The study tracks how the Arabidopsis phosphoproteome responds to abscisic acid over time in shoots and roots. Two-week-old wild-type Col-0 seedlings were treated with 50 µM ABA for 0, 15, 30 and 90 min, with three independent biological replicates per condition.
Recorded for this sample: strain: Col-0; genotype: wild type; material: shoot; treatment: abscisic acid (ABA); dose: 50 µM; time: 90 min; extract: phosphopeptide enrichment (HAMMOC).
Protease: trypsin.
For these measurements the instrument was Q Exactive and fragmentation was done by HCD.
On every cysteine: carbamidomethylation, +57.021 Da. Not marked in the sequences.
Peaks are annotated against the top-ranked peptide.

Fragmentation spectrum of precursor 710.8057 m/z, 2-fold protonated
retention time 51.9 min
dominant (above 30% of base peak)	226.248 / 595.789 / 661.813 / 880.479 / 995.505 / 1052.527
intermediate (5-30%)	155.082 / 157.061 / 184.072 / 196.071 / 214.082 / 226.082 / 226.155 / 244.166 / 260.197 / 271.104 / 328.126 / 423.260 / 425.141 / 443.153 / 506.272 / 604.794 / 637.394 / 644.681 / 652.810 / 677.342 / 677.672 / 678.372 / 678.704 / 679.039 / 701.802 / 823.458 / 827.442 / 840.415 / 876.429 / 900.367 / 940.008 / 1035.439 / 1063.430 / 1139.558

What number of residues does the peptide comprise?
Number of residues: 14.

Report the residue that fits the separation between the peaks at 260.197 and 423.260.
The observed gap, 163.063, agrees with the residue mass of tyrosine (Y), 163.063.

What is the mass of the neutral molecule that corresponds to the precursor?
(m/z − 1.00728) × 2 = 1419.597 Da.

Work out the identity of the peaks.
184.072 b3-H3PO4, 260.197 y2, 271.104 b4-H3PO4, 328.126 b5-H3PO4, 423.260 y3, 443.153 b6-H3PO4, 604.794 y12-H3PO4(2+), 637.394 y5, 661.813 precursor-H3PO4(2+), 701.802 precursor-H2O(2+), 823.458 y7, 880.479 y8, 900.367 b11-H3PO4, 995.505 y9, 1052.527 y10, 1063.430 b12-H3PO4, 1139.558 y11

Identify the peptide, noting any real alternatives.
GGS[Phospho]SGDGGETLYLK
Match probability: 95%
Next best: -